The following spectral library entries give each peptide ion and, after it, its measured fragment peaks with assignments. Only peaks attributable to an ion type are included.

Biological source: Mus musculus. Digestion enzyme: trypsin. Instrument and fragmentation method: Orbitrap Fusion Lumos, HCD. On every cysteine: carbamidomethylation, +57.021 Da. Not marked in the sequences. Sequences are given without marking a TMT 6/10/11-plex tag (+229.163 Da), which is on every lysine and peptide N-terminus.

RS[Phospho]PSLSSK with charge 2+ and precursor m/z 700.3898
[230.170] 40 <tag ion>
[376.276] 6 <y1>
[386.271] 12 <b1>
[455.293] 25 <b2-H3PO4>
[463.308] 7 <y2>
[550.340] 8 <y3>
[651.400] 100 <prec-H3PO4^2+>
[663.423] 3 <y4>
[691.875] 2 <prec-NH3^2+>
[750.456] 2 <y5>
[829.498] 4 <y6-H2O>
[847.508] 33 <y6>
[916.529] 9 <y7-H3PO4>
P(correct): 90%
Other contenders: RSPS[Phospho]LSSK (5%)

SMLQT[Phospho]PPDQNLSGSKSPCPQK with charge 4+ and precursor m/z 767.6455
[213.087] 11 <int. PD>
[230.170] 92 <tag ion>
[301.198] 7 <y3^2+>
[310.140] 11 <int. PPD>
[317.203] 18 <b1>
[376.276] 63 <y1>
[420.248] 12 <a2>
[438.199] 9 <int. PPDQ>
[448.243] 63 <b2>
[504.335] 11 <y2>
[533.333] 13 <a3>
[561.327] 77 <b3>
[589.353] 9 <int. SGSK>
[601.388] 74 <y3>
[661.390] 9 <a4>
[689.386] 64 <b4>
[723.911] 20 <y9^2+>
[724.413] 21 <y9^2+ iso1>
[761.417] 13 <y4>
[772.423] 100 <b5-H3PO4>
[823.970] 11 <y11^2+>
[824.470] 18 <y11^2+ iso1>
[858.471] 34 <y5>
[880.989] 14 <y12^2+>
[881.492] 18 <y12^2+ iso1>
[936.508] 10 <y13-NH3^2+>
[937.008] 16 <y13-NH3^2+ iso1>
[945.511] 19 <y6>
[1051.061] 11 <y15^2+>
[1051.561] 21 <y15^2+ iso1>
[1081.555] 7 <b8-H3PO4>
P(correct): 99%

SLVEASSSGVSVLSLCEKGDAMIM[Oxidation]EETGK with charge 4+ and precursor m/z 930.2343
[187.108] 14 <int. VS>
[230.170] 95 <tag ion>
[317.203] 12 <b1>
[376.276] 47 <y1>
[430.287] 35 <b2>
[433.298] 85 <y2>
[529.355] 60 <b3>
[534.345] 81 <y3>
[658.398] 100 <b4>
[663.388] 45 <y4>
[729.435] 90 <b5>
[774.420] 13 <y5-H2O>
[792.431] 45 <y5>
[798.456] 18 <b6-H2O>
[816.467] 63 <b6>
[875.468] 49 <y6-CH4SO>
[885.489] 28 <b7-H2O>
[903.498] 39 <b7>
[939.466] 21 <y6>
[972.519] 13 <b8-H2O>
[988.552] 21 <y7-CH4SO>
[990.533] 24 <b8>
[1029.542] 27 <b9-H2O>
[1047.552] 87 <b9>
[1146.623] 39 <b10>
[1190.630] 16 <y9-CH4SO>
[1215.641] 50 <b11-H2O>
[1232.656] 17 <b20^2+>
[1233.653] 39 <b11>
[1268.171] 12 <b21^2+>
[1314.708] 12 <b12-H2O>
[1362.679] 13 <y11-CH4SO>
P(correct): 90%
Other contenders: SLVEASSSGVSVLSLCEKGDAM[Oxidation]IMEETGK (5%)

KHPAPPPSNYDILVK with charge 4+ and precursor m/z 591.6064
[110.071] 6 <imm(H)>
[136.076] 33 <imm(Y)>
[230.170] 46 <tag ion>
[279.098] 6 <int. YD>
[298.197] 9 <b4^3+>
[330.548] 5 <b5^3+>
[362.747] 22 <b2^2+>
[376.276] 73 <y1>
[411.273] 5 <b3^2+>
[446.792] 100 <b4^2+>
[475.344] 93 <y2>
[493.241] 13 <int. PPPSN>
[495.319] 16 <b5^2+>
[577.225] 7 <int. PSNYD>
[587.427] 17 <b1>
[588.429] 54 <y3>
[626.883] 9 <b8-H2O^2+>
[635.888] 7 <b8^2+>
[674.279] 20 <int. PPSNYD>
[683.903] 7 <b9-H2O^2+>
[692.910] 27 <b9^2+>
[701.514] 11 <y4>
[724.487] 22 <b2>
[831.955] 49 <b11^2+>
[864.582] 18 <a4>
[892.577] 68 <b4>
P(correct): 99%